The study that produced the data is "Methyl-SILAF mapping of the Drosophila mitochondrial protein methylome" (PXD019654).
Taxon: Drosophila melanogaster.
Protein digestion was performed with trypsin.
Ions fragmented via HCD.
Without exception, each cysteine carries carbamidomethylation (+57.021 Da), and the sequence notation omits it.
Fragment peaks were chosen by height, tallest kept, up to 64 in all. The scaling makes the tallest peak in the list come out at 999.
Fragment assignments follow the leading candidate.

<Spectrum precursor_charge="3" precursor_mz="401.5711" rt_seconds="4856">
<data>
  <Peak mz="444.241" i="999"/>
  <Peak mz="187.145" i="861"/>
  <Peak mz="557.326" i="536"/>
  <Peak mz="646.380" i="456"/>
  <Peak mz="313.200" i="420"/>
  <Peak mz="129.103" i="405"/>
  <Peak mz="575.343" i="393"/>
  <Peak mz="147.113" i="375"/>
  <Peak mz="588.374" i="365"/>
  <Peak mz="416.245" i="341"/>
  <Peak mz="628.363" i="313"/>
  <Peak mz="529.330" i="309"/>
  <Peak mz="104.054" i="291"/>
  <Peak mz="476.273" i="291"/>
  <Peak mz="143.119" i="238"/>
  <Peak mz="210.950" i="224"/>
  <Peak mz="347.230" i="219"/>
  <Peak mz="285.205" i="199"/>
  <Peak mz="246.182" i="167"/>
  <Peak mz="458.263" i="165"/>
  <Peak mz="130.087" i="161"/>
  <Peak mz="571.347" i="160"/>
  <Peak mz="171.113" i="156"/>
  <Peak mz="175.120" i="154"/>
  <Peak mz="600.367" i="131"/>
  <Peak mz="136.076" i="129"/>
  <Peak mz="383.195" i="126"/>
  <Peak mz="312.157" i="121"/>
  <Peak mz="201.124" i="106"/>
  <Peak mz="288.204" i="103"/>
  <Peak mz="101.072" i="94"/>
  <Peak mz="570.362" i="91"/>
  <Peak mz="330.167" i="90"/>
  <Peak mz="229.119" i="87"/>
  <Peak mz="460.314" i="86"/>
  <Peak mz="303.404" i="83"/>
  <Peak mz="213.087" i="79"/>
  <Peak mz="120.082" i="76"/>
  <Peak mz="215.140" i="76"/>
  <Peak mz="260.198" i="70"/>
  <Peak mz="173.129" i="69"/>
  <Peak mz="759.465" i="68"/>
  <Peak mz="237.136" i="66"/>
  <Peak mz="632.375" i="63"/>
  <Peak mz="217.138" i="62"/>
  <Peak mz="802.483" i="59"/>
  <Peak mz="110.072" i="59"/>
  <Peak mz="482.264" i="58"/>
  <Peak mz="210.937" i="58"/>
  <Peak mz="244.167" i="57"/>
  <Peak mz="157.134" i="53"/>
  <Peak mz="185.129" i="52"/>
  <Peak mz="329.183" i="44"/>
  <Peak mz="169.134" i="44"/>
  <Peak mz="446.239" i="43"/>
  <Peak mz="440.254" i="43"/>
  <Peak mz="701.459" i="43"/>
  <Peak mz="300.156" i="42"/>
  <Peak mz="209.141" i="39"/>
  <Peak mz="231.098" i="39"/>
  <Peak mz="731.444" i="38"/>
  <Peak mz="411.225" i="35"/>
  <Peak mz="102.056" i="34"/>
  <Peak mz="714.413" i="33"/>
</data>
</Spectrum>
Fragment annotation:
- y1, 147.113
- y2, 246.182
- y3, 347.230
- y4, 476.273
- y5, 575.343
- y6, 646.380
- y7, 759.465
- b3, 313.200
- b4, 444.241
- b5, 557.326
- b6, 628.363
- y1-H2O, 129.103
- y1-NH3, 130.087
- y4-H2O, 458.263
- a3, 285.205
- a4, 416.245
- a5, 529.330
- a6, 600.367
- int(AV-CO), 143.119
- int(LA-CO), 157.134
- int(AV), 171.113
- int(TV-CO), 173.129
- int(LA), 185.129
- int(TV), 201.124
- int(ET-H2O), 213.087
- int(VE), 229.119
- int(ET), 231.098
- int(AVE), 300.156
- int(VET-H2O), 312.157
- int(VET), 330.167
- imm(E), 102.056
- imm(M), 104.054
Likeliest peptide: RGVMLAVETVK (99%)
Calculated monoisotopic mass: 1201.6853 Da | Precursor mass error: +5.1 ppm | Bonds covered: 8 of 10 | Organism: Drosophila melanogaster | Residues whose order the peaks leave open: R1-V3